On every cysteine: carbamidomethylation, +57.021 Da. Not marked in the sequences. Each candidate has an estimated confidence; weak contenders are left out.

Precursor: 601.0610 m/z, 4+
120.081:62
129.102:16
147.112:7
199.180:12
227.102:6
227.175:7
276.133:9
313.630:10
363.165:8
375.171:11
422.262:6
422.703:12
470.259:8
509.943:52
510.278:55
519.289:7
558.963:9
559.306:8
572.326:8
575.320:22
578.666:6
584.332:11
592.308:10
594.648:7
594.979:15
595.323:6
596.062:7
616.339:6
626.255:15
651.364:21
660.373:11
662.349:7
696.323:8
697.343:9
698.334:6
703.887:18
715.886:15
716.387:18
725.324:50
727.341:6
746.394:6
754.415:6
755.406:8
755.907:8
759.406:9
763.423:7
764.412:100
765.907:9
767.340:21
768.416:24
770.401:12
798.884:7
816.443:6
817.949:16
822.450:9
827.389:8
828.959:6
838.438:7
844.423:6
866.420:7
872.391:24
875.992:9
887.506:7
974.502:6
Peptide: HAEAWTAVESGLLVDPDHRGLK (prob. 90%)
Chemical formula: C106H165N31O33 | Calculated mass: 2400.2186 Da | Precursor error: -1.5 ppm | Neutral mass: 2400.215 Da | Stretches of unproven order: A2-T6, G11-L12, L13-D15, P16-L21
Ions assigned: y1-H2O = 129.102, y1 = 147.112, b7-H2O++ = 375.171, y10++ = 575.320, y12-H2O++ = 651.364, y12++ = 660.373, b6 = 696.323, y13++ = 703.887, y21+++ = 755.406, y14-H2O++ = 759.406, b7 = 767.340, y14++ = 768.416, y15++ = 817.949, y7 = 822.450, b8 = 866.420

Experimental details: Experimental condition: run type: standard. Fragmentation type: HCD. Origin: chemical peptide synthesis.